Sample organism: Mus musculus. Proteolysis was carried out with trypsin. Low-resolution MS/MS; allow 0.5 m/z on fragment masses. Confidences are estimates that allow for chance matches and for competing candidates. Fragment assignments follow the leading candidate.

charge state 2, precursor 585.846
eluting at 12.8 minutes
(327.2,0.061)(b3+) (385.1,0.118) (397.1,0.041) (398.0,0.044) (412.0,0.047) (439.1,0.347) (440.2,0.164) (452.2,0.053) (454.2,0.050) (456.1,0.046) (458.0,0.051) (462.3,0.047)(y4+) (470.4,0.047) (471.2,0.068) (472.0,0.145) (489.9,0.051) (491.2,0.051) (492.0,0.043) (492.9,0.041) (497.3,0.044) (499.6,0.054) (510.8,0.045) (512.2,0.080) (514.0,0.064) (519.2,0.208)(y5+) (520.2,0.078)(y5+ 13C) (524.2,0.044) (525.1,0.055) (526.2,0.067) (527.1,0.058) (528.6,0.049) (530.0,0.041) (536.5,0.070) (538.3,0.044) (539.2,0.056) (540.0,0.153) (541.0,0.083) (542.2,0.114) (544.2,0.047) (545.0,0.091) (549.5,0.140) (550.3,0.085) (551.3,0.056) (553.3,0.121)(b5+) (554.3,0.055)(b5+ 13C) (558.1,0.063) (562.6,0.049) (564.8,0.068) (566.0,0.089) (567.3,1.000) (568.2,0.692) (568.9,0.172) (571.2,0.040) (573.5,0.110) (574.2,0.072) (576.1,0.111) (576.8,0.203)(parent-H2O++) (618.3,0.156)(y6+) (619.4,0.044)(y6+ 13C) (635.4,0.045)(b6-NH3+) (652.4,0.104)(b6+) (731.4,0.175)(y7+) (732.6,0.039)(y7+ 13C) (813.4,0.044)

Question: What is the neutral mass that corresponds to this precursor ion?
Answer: 1169.677 Da, calculated as (m/z − 1.00728) × 2.

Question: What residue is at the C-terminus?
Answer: Arginine (R).

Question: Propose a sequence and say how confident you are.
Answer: VNLLLVGDATR
How sure: 99%

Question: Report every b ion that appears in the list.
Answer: b3, b5 and b6.

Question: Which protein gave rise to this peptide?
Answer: Spermatogenesis- and oogenesis-specific basic helix-loop-helix-containing protein 2 (Sohlh2, Q9D489), residues 19 to 29.